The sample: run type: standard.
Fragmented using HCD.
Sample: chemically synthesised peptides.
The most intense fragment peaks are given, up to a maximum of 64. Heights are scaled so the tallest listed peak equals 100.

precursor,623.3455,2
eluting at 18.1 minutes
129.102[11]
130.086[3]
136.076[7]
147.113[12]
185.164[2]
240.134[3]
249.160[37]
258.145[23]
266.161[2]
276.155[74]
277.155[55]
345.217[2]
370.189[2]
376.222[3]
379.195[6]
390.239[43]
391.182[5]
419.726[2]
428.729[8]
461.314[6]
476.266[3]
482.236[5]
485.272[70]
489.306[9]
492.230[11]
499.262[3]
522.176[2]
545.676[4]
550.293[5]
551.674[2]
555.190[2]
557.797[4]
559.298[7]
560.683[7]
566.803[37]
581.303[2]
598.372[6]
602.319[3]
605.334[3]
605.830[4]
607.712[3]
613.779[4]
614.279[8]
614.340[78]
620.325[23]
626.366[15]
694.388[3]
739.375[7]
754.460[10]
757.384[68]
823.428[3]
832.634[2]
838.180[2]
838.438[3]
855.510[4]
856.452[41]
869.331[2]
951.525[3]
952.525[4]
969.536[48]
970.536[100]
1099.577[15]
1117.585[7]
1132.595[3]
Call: LYLVHKTDEK
Conf.: confident
Runners-up: none
Elemental formula: C57H92N14O17 | Calculated monoisotopic mass: 1244.6765 Da | Precursor mass error: -0.0 ppm | Explained intensity: 92% | Bonds covered: 9 of 9 | Neutral mass: 1244.676 Da
Annotation:
129.102  y1-H2O+
130.086  y1-NH3+
136.076  immonium Y
147.113  y1+
249.160  a2+
258.145  y2-H2O+
266.161  internal HK
276.155  y2+
277.155  b2+
370.189  y6-H2O++
376.222  internal YLV
379.195  y6++
390.239  b3+
391.182  y3+
419.726  y7-H2O++
428.729  y7++
461.314  a4+
476.266  y8-H2O++
482.236  internal HKTD
485.272  y8++
489.306  b4+
492.230  y4+
550.293  b9++
557.797  y9-H2O++
566.803  y9++
598.372  a5+
602.319  y5-H2O+
614.340  prec-H2O++
620.325  y5+
626.366  b5+
739.375  y6-H2O+
754.460  b6+
757.384  y6+
838.438  y7-H2O+
855.510  b7+
856.452  y7+
951.525  y8-H2O+
952.525  b8-H2O+
969.536  y8+
970.536  b8+
1099.577  b9+
1132.595  y9+